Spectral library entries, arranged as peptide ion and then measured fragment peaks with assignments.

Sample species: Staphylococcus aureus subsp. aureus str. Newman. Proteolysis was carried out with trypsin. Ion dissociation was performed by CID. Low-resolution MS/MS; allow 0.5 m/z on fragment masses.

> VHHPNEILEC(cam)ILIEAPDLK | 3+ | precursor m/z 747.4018
472.29,27 <y4>
535.55,8 <b9++>
543.45,19 <y5>
586.65,7
590.02,6
615.55,10 <b10++>
626.53,10
652.95,5
654.55,5
672.19,69 <y6 or b11++>
673.34,10
674.42,17
675.46,6
683.24,5
690.42,8
691.50,5
703.25,7
704.17,8
705.01,5
710.91,6
712.36,9
713.54,5
718.66,5
726.33,12
728.54,84 <b12++>
729.47,17
730.43,8
732.43,11
733.48,6
735.53,10
736.48,10
738.38,12
783.72,6
785.22,100 <b13++ or y7>
786.37,13
803.49,10
804.39,5
834.61,16
835.67,7
839.52,5
849.43,29 <b14++>
850.07,30
885.19,85 <b15++>
886.50,5
897.22,6
898.54,17 <y8>
902.40,13
903.51,7
904.39,5
905.31,5
943.04,5
956.75,5
969.59,6
973.63,8
978.75,7
990.16,9
991.29,5
1011.53,9 <y9>
1013.24,7
1020.66,11
1047.82,17 <b18++>
1062.65,13
1063.65,5
1342.85,6 <b11>
Confidence: very likely, 90%

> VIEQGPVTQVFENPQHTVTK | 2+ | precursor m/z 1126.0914
493.18,17
567.40,16 <y5-H2O>
585.46,16 <y5>
594.39,15
806.48,14 <b8-H2O>
810.45,98 <y7>
811.56,21 <y7 isotope>
839.37,12
854.61,22
863.25,64 <y15++>
891.76,52 <y16++>
906.59,19 <y8-H2O>
924.49,78 <y8>
925.52,35 <y8 isotope>
929.53,11
938.16,12
947.11,88
948.08,21
952.52,24 <b9>
953.43,15 <b9 isotope>
1003.31,33
1011.18,61
1012.24,12
1020.42,45 <y18++>
1033.55,14 <b10-H2O>
1039.54,12
1044.88,19
1051.56,21 <b10>
1052.87,41
1053.65,45 <y9>
1054.63,16 <y9 isotope>
1077.16,13
1081.65,13
1082.66,11
1094.72,34
1095.88,14
1102.63,14
1108.42,58
1109.36,34
1183.75,12
1199.63,15
1200.57,100 <y10>
1201.74,40 <y10 isotope>
1209.57,13
1281.76,12
1283.49,16
1299.75,28 <y11>
1300.63,19 <y11 isotope>
1336.91,17
1337.72,21
1406.98,14
1410.78,22 <y12-NH3>
1411.78,15 <y12-NH3 isotope>
1427.80,26 <y12>
1428.72,24 <y12 isotope>
1441.69,22 <b13>
1442.72,23 <b13 isotope>
1528.88,76 <y13>
1529.74,71 <y13 isotope>
1530.70,18
1724.92,18 <y15>
1725.97,32
1782.20,15
1783.11,29
Confidence: near certain, 99%

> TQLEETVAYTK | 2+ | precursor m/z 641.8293
230.03,21 <b2>
343.25,9 <b3>
411.24,13 <y3>
470.10,4
482.22,18 <y4>
485.99,7
486.99,6
492.49,5
519.01,4
528.40,17
529.29,5
536.35,4
541.34,10
578.28,4
581.38,6 <y5>
582.50,5
583.47,5
584.71,23
585.34,16
588.63,6
589.68,6
591.23,5
597.13,5
598.16,5
601.07,8
605.29,4
606.73,8
609.00,14
610.03,10
610.91,4
614.32,10
615.42,14
619.28,11
620.25,23
623.16,11
624.18,36
625.18,10
629.72,11
632.60,57 <p-H2O++>
633.31,18
657.47,4
682.41,16 <y6>
704.64,5
783.53,4 <b7-H2O>
786.48,6
793.67,4
811.42,19 <y7>
834.56,6
835.51,9
840.70,4
854.34,6 <b8-H2O>
856.53,8
857.52,9
885.41,7
897.28,6
940.46,49 <y8>
970.53,5
972.71,7
1035.53,9 <b9>
1053.55,100 <y9>
1054.76,10
1055.70,7
1071.69,6
1136.64,6 <b10>
Confidence: near certain, 99%

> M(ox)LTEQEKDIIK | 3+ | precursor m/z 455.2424
192.04,2
199.16,2
209.05,6
227.11,1
233.10,3 <a2>
261.19,2 <b2>
322.22,5
368.67,2
373.33,3
376.40,1
377.21,1
404.31,1
409.37,2
412.94,3
414.32,1
418.10,2
418.90,12
419.84,2
421.50,2
427.95,25
428.73,4
433.37,2
434.03,100
434.76,1
437.14,5
437.97,4
442.88,1
443.58,4
446.03,5
448.84,5
474.46,2
488.30,2
492.86,1
496.23,1
501.76,3 <y8++>
527.45,2
528.49,1
530.38,1
538.68,1
543.44,6
552.45,28 <y9++>
557.51,1
587.38,7
588.44,1
600.01,2
608.97,9 <y10++>
613.92,1
617.63,5
618.33,2
627.75,1
681.44,1
682.37,4
683.35,3
700.49,11
701.48,3
Confidence: near certain, 99%